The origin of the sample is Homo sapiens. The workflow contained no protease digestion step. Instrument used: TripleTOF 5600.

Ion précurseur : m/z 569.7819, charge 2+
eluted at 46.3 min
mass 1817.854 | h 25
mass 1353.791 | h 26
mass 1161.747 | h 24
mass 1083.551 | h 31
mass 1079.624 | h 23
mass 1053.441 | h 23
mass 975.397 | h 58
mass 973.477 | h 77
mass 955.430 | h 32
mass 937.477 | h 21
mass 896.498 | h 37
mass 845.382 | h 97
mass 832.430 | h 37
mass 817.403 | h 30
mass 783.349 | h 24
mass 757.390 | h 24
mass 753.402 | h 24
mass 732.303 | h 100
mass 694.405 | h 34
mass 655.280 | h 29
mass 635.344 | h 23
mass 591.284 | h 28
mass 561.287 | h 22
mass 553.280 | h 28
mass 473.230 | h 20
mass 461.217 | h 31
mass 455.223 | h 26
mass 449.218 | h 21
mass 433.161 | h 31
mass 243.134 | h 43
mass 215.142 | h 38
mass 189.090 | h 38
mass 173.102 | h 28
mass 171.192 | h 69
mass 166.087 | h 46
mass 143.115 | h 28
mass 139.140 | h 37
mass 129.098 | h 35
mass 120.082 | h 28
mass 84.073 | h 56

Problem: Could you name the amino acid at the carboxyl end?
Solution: Residue: phenylalanine (F).

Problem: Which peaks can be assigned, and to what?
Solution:
* 166.087 = y1 +F
* 655.280 = y5
* 783.349 = y6 +Q
* 243.134 = b2 +LE
* 973.477 = b8
* 832.430 = y7-64
* 215.142 = a2
* 120.082 = Imm-F

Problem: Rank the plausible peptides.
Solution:
  LELQGRM(ox)EF - almost certain, 99%